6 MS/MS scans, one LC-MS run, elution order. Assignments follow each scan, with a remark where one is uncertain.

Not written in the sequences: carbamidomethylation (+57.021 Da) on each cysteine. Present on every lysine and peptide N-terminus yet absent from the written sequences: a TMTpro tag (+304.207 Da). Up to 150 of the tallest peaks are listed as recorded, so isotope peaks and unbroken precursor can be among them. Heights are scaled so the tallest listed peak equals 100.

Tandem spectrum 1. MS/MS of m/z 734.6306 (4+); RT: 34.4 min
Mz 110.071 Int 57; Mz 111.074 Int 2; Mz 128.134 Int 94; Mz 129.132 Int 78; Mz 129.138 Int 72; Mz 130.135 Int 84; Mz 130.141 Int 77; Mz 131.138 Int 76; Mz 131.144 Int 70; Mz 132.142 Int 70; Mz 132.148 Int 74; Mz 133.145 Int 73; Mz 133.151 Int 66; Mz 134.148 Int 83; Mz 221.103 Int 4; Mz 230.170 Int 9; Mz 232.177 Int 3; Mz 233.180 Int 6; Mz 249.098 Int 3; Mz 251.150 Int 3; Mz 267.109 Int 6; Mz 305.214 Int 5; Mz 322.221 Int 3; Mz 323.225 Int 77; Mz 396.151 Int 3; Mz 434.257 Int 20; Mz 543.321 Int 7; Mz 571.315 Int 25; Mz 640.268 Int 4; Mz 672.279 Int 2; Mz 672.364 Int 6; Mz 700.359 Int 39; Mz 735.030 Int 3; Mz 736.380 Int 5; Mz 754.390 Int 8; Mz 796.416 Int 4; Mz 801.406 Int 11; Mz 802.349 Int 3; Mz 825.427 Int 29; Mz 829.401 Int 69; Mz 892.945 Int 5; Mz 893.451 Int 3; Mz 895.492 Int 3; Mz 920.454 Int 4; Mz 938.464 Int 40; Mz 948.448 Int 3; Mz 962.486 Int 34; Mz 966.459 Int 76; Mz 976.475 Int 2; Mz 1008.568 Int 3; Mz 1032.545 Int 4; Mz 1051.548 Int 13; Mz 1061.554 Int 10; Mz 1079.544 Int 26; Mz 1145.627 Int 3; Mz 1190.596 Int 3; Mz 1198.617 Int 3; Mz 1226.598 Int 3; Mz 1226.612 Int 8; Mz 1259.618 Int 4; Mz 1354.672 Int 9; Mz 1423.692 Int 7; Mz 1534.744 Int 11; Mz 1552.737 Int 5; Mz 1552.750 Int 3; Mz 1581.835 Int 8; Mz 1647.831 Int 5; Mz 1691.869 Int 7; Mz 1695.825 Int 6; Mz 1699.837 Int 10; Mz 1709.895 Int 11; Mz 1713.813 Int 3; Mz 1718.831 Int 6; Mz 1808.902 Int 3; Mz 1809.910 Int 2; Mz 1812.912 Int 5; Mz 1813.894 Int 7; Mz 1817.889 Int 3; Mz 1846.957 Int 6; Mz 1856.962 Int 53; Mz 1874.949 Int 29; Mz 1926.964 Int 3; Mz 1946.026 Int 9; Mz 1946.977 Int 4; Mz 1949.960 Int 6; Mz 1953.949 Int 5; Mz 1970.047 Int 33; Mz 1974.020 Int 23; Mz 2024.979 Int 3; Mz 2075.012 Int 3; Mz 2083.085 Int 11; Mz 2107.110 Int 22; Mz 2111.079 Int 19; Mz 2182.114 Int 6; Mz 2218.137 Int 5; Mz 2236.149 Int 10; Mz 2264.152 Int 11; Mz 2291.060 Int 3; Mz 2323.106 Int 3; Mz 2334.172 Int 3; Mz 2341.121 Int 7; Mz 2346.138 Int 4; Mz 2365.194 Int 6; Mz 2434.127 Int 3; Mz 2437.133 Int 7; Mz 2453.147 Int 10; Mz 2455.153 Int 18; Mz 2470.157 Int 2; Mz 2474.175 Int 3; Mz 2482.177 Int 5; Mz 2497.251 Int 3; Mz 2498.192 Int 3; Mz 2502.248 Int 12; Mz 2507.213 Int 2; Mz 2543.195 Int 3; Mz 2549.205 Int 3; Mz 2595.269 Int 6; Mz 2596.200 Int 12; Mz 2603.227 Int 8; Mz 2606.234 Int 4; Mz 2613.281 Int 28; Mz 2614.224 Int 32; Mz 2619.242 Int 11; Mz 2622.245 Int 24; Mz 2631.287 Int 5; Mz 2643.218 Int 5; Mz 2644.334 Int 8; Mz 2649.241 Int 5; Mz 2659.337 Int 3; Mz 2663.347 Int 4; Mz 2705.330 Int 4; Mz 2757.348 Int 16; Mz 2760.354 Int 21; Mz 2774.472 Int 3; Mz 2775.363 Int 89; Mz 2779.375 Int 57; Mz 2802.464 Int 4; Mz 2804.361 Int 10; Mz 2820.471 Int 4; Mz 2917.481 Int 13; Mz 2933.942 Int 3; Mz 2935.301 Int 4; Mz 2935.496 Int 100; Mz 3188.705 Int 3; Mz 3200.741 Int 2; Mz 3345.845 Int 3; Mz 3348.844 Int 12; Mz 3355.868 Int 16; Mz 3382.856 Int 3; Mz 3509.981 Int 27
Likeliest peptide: no peptide assigned

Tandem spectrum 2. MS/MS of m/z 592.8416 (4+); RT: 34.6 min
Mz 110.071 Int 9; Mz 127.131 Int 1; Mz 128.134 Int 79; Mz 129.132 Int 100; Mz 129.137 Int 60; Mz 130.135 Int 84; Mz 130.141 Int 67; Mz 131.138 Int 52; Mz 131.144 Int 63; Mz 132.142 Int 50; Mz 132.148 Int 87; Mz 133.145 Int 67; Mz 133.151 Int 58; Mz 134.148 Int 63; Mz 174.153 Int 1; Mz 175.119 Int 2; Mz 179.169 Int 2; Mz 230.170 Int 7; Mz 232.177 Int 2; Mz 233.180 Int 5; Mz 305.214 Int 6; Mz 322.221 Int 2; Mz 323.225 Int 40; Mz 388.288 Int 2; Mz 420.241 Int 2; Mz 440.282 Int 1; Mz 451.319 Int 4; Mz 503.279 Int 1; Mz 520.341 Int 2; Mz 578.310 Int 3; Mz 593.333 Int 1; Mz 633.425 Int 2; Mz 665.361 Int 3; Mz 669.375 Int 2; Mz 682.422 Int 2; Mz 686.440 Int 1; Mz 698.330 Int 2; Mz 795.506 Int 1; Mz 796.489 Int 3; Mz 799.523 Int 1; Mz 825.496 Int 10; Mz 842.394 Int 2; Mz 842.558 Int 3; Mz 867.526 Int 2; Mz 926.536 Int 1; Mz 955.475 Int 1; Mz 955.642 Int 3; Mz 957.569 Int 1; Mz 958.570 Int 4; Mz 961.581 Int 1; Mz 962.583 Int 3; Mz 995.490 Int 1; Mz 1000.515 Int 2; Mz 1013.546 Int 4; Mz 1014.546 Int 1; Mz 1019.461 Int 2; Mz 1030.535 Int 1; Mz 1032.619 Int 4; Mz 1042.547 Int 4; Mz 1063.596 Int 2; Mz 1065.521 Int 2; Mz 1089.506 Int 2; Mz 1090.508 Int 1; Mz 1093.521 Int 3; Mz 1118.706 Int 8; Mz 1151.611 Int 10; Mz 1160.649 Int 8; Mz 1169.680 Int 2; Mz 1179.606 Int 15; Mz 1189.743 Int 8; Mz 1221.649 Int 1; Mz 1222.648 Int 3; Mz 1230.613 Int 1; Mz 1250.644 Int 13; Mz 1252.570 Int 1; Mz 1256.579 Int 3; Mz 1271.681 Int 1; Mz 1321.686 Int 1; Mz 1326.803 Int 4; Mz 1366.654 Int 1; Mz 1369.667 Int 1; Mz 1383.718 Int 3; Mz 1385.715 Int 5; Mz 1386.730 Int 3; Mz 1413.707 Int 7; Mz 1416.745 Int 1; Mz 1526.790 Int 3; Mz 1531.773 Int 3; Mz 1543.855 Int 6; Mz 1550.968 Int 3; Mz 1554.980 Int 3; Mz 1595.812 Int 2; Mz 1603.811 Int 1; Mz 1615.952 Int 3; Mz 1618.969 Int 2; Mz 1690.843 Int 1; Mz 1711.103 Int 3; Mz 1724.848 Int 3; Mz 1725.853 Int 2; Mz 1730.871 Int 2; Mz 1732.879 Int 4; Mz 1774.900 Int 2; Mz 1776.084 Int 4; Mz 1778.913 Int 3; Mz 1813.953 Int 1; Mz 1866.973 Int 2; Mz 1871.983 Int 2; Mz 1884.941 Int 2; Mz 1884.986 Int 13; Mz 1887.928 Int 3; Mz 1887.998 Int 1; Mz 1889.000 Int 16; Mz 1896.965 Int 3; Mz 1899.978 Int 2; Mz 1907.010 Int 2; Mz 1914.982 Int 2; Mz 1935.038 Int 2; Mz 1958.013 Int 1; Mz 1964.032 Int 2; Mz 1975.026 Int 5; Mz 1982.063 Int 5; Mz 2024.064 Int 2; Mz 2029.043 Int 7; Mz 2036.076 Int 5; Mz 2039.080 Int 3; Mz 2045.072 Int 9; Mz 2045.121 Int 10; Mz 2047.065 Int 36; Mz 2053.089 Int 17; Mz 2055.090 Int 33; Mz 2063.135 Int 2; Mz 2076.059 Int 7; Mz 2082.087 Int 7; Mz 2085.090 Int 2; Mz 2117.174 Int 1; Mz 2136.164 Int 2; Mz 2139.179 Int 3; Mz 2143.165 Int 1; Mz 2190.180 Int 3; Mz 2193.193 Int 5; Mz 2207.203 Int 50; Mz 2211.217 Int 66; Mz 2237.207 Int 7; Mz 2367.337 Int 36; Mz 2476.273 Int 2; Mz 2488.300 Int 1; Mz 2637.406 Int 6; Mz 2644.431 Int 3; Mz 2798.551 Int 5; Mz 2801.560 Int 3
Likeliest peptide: no peptide assigned

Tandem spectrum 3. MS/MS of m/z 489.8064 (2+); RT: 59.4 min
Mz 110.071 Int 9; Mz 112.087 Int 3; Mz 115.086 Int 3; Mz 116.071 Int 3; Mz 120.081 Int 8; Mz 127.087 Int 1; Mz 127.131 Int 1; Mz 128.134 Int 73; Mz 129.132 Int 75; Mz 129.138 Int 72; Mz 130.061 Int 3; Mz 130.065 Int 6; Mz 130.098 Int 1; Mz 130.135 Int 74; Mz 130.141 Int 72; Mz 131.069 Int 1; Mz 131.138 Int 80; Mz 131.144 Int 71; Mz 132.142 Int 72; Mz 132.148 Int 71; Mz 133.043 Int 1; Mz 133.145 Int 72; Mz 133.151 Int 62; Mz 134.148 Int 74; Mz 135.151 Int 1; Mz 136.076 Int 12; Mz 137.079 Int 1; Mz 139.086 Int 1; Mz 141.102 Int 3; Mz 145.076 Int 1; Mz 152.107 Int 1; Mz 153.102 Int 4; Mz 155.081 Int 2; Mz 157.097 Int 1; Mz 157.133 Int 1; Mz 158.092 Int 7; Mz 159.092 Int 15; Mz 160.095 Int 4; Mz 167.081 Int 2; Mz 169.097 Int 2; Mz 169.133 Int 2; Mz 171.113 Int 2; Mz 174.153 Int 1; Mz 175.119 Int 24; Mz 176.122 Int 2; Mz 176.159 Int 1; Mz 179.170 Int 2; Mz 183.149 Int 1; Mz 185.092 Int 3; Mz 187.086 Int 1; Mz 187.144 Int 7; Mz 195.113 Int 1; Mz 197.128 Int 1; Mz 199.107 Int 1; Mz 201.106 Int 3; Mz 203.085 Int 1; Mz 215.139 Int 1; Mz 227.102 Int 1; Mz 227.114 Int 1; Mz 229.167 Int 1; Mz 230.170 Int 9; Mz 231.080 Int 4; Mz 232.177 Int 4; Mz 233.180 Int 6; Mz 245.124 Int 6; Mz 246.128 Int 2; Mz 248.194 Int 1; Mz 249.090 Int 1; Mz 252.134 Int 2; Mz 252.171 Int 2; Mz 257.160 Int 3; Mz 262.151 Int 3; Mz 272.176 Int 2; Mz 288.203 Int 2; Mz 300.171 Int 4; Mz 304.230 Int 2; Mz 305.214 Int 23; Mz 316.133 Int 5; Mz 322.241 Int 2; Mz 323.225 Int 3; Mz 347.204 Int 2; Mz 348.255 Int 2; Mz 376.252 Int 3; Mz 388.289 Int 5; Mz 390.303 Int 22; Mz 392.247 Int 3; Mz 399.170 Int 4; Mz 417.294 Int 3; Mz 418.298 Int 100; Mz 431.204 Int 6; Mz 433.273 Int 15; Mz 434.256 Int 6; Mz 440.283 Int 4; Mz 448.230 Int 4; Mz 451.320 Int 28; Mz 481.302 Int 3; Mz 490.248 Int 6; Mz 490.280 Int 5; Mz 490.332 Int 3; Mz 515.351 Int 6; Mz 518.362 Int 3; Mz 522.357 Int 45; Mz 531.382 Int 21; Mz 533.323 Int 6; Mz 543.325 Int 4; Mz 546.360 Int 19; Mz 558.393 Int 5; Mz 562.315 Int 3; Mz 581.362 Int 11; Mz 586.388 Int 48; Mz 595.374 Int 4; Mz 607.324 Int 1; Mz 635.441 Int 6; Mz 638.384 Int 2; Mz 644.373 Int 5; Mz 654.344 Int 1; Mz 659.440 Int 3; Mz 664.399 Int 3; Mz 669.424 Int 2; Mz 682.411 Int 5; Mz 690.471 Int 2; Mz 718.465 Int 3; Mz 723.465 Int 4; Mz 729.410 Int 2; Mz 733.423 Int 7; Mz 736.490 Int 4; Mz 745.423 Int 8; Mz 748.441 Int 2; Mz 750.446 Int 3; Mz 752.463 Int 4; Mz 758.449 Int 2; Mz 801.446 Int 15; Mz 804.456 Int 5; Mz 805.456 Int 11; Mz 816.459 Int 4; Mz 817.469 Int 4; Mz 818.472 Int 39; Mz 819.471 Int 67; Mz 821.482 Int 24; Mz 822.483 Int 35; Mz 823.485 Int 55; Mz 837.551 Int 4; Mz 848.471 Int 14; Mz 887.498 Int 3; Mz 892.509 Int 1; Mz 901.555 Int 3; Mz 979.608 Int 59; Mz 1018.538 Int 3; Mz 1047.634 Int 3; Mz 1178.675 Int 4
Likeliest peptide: not identified

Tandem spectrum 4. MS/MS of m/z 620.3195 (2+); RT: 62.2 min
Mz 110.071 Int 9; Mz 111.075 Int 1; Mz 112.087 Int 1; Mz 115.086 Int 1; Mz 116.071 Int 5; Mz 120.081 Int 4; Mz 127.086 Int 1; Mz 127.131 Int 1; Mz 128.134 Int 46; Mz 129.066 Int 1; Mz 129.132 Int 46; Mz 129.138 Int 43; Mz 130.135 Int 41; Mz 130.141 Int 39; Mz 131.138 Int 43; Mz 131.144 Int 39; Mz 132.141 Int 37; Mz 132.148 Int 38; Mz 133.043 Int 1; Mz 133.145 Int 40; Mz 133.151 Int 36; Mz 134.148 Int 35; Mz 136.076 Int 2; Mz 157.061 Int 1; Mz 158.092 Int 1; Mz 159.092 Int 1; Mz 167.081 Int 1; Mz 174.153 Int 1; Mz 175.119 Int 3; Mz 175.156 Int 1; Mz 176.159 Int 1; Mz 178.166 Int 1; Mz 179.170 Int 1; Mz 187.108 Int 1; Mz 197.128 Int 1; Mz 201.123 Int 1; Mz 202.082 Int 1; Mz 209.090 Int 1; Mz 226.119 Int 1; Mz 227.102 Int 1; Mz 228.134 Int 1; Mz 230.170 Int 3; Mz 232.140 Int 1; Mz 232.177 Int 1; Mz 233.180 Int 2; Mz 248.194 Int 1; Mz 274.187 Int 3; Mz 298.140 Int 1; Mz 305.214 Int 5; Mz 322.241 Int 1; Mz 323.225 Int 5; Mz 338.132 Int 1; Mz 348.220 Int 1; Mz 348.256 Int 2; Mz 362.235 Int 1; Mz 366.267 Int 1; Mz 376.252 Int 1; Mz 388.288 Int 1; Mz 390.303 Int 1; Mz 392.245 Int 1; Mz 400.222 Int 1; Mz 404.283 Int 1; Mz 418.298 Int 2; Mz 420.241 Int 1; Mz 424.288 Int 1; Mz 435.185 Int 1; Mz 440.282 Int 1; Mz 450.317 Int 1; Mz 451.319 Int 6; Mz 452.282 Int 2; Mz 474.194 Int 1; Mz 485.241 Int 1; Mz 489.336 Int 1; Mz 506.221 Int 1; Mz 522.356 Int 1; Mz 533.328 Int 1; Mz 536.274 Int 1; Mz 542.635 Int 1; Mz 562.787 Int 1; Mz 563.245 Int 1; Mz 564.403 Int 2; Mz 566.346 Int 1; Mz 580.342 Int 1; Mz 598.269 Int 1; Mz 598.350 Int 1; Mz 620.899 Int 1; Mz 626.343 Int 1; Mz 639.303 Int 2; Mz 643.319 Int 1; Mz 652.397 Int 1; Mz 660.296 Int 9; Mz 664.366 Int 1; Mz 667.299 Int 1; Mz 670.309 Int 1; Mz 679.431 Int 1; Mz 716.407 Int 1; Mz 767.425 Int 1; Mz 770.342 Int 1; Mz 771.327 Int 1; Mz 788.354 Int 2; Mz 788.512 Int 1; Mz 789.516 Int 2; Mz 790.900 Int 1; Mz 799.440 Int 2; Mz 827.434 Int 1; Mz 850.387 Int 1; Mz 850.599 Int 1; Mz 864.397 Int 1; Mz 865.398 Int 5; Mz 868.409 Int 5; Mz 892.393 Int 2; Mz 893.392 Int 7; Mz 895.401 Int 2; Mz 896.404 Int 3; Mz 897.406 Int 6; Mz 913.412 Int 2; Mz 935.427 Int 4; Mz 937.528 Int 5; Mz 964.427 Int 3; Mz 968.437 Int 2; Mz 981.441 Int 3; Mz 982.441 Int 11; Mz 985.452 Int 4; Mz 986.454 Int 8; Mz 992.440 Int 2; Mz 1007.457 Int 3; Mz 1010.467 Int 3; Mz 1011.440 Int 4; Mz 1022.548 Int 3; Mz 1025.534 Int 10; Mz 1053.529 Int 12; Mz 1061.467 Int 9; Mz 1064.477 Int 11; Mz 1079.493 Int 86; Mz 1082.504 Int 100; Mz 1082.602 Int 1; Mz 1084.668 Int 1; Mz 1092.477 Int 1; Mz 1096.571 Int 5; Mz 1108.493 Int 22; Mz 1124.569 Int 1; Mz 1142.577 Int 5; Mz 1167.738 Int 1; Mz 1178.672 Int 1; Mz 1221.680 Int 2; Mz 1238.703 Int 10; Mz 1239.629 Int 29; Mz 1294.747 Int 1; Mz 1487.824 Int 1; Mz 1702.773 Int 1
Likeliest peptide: no peptide assigned

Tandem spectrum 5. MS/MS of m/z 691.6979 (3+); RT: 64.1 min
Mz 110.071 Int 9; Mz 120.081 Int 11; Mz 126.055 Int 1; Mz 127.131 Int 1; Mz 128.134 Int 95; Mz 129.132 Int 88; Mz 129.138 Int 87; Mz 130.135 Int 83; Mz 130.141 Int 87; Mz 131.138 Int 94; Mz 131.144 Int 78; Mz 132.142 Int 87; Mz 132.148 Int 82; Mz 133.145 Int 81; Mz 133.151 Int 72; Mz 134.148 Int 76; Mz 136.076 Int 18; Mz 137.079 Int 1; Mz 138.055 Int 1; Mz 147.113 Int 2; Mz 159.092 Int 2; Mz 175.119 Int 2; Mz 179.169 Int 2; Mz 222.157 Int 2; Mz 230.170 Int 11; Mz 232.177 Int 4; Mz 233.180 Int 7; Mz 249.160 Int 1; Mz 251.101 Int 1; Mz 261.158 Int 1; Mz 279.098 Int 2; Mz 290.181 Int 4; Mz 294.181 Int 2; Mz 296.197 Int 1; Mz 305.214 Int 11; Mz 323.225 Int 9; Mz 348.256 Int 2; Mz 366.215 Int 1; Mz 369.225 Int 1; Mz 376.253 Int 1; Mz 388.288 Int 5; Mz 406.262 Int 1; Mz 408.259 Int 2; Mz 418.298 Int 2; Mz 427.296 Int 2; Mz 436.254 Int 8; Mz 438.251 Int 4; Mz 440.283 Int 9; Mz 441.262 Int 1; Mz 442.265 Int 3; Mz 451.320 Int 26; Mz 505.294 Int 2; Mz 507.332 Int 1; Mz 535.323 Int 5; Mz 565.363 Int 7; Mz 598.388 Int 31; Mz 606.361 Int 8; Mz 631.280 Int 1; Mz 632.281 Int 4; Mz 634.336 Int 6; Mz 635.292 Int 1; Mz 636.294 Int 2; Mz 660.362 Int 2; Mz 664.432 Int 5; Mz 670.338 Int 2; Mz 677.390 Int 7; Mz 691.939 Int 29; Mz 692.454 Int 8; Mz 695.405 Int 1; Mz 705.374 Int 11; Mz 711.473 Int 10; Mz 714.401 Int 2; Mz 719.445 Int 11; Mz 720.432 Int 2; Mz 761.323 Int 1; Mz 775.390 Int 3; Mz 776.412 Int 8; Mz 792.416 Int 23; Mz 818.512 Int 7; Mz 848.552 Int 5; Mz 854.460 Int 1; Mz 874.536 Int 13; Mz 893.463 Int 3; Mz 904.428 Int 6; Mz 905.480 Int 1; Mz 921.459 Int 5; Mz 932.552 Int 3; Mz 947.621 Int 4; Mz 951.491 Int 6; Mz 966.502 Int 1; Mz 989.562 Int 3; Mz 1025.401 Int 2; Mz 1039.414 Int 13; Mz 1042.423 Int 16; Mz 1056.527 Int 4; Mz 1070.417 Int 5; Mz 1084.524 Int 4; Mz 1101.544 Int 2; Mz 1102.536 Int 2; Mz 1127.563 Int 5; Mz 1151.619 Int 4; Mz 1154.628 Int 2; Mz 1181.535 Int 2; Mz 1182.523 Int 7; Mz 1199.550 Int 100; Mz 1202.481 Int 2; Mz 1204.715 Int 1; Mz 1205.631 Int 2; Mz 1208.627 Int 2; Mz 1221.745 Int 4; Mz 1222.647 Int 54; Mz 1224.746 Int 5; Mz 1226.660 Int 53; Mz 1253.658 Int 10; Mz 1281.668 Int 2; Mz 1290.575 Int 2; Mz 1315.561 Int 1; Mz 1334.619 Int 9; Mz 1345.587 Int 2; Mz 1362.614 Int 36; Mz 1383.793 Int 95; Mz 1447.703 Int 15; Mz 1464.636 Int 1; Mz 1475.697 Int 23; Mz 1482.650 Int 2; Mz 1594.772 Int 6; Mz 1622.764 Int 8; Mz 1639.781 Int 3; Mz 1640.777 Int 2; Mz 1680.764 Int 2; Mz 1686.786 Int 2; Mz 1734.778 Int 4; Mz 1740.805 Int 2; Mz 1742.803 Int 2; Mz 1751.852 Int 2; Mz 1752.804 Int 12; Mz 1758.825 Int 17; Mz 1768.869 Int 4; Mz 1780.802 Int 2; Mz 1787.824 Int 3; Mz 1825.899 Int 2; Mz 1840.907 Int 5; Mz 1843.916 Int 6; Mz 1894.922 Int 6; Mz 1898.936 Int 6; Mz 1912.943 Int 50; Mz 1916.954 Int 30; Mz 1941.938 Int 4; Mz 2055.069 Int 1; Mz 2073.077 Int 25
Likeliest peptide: unidentified

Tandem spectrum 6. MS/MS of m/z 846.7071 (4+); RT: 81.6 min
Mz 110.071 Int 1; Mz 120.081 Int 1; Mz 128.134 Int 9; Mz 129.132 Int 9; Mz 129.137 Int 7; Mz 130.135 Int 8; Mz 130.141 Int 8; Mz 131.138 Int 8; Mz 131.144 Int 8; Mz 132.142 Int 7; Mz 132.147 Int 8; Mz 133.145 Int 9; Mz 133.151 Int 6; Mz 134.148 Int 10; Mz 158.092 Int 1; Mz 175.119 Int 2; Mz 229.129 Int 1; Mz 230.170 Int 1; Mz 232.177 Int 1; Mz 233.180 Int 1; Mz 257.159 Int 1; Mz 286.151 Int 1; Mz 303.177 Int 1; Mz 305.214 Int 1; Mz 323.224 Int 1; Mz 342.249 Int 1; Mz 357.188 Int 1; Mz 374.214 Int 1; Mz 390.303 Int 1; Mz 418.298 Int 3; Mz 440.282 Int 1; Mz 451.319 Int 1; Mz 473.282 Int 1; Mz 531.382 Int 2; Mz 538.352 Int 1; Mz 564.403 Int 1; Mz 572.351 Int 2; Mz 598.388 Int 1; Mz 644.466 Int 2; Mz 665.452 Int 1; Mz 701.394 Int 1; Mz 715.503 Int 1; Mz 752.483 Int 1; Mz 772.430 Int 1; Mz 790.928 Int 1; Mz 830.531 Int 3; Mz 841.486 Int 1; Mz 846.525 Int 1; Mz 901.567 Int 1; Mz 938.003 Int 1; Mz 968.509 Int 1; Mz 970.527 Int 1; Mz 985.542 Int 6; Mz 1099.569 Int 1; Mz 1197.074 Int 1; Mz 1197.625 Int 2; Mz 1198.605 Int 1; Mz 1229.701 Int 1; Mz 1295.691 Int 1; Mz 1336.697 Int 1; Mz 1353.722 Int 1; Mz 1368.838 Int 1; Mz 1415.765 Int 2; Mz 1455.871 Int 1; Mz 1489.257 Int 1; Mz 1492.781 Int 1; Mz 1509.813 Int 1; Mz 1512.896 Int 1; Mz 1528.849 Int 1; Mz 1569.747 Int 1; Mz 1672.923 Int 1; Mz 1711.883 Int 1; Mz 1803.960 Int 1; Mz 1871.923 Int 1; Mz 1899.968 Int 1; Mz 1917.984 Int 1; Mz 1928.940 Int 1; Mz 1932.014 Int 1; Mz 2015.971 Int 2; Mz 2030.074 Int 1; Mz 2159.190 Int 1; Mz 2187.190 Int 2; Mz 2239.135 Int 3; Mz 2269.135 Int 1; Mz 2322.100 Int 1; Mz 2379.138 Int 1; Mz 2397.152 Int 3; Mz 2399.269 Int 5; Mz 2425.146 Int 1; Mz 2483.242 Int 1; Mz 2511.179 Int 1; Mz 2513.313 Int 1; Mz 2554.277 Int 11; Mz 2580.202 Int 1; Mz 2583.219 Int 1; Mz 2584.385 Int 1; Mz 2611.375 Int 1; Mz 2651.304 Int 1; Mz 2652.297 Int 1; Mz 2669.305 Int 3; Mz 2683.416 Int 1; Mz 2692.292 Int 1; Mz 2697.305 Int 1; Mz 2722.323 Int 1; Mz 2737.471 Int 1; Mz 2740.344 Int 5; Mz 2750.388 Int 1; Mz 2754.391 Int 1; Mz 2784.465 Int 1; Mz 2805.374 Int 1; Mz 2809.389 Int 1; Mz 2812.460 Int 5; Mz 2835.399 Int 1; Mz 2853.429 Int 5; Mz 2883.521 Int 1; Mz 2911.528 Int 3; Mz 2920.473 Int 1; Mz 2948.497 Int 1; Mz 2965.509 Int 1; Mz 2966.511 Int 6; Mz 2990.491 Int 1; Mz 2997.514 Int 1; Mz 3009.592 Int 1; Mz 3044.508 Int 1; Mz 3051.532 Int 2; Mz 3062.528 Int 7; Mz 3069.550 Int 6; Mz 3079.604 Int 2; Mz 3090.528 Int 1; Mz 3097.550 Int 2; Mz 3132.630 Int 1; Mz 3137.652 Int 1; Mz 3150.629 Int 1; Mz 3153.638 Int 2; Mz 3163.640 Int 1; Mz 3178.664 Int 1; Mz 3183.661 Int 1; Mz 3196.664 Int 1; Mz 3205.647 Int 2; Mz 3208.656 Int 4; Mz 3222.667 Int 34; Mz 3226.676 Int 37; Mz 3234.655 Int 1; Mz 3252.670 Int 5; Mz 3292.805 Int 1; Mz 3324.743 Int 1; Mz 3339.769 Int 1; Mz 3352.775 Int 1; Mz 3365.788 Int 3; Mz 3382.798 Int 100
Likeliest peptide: unknown

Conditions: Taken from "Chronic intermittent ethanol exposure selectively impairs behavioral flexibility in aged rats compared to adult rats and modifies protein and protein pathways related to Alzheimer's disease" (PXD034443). Source organism: Rattus norvegicus. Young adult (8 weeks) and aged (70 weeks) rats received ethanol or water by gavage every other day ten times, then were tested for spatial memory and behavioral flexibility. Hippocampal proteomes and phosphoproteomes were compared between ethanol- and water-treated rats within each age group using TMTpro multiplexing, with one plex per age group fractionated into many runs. Recorded for this sample: material: hippocampus; time: aged (70 weeks old at start); tmt mix: ethanol gavage and water gavage rats; fraction: 21. The protease here was trypsin. Which instrument? Q Exactive HF.